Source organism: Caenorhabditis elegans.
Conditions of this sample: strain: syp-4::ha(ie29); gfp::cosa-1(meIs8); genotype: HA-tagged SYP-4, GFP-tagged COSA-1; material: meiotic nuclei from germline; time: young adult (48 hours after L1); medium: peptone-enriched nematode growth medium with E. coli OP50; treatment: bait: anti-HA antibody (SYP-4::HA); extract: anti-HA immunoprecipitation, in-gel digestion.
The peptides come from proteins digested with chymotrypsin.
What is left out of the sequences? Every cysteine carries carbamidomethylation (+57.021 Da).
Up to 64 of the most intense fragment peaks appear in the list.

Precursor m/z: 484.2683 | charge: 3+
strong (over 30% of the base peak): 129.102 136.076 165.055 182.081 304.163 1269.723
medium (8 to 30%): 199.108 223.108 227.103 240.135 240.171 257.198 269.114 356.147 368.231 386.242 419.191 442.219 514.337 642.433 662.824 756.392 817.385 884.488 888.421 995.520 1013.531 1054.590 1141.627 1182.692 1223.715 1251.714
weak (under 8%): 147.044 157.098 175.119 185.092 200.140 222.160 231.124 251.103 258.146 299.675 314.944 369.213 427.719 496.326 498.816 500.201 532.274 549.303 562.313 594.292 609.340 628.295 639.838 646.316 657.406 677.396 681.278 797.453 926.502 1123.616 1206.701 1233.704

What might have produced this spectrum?
- KKEKKKPEEGSY | 99%

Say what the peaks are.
[(129.102, "b2^2"), (136.076, "immonium Y"), (182.081, "y1"), (199.108, "PE-CO internal"), (227.103, "PE internal"), (240.135, "KE-H2O internal"), (240.171, "b2-NH3"), (251.103, "y2-H2O"), (257.198, "b2"), (258.146, "KE internal"), (269.114, "y2"), (356.147, "PEE internal"), (368.231, "b3-H2O"), (369.213, "b3-NH3"), (386.242, "b3"), (496.326, "b4-H2O"), (498.816, "b8^2"), (500.201, "PEEGS internal"), (514.337, "b4"), (642.433, "b5"), (681.278, "y6"), (1182.692, "b10"), (1251.714, "b11-H2O"), (1269.723, "b11")]

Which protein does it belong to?
Prion-like (glutamine/asparagine-rich) domain bearing protein pqn-59 (pqn-59, O61708), residues 84 to 95; the same sequence is also encoded elsewhere (other genes: 1).